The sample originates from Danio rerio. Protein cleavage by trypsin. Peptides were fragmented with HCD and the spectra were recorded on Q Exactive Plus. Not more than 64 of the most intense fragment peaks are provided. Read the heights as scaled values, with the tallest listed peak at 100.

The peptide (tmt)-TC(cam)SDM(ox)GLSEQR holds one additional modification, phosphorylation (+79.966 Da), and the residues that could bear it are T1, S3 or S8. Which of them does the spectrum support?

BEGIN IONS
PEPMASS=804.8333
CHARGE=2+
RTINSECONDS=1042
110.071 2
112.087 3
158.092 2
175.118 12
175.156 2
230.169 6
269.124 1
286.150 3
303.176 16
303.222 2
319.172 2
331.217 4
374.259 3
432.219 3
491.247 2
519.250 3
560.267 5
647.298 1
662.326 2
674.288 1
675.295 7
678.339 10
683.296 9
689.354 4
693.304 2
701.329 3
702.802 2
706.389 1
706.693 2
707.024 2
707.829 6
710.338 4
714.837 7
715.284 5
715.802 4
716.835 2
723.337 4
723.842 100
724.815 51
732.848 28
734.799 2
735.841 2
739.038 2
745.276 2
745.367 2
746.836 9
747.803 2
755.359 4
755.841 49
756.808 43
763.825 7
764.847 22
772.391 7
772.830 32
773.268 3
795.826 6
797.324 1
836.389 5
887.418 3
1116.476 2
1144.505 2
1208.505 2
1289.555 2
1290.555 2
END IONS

(tmt)-TC(cam)S(ph)DM(ox)GLSEQR, with S3 as the site. On the basis of b1 at 331.217 and b2 at 491.247, the site that fits is S3, not T1. Ion evidence (y6 at 689.354, b4 at 773.268 and y7 at 836.389) fits S3, not S8.

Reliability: 99%
Peak assignments:
| m/z | ion |
|---|---|
| 112.087 | Imm-R-NH3 |
| 158.092 | y1-NH3 |
| 175.118 | y1 |
| 230.169 | tag ion |
| 286.150 | y2-NH3 |
| 303.176 | y2 |
| 303.222 | a1 |
| 331.217 | b1 |
| 432.219 | y3 |
| 491.247 | b2 |
| 519.250 | y4 |
| 560.267 | b3-H3PO4 |
| 675.295 | b4-H3PO4 |
| 689.354 | y6 |
| 745.276 | a4 |
| 755.841 | precursor-H3PO4 2+ |
| 772.391 | y7-CH4SO |
| 772.830 | precursor-CH4SO 2+ |
| 773.268 | b4 |
| 795.826 | precursor-H2O 2+ |
| 836.389 | y7 |
| 887.418 | y8-CH4SO |
| 1208.505 | b9-H3PO4 |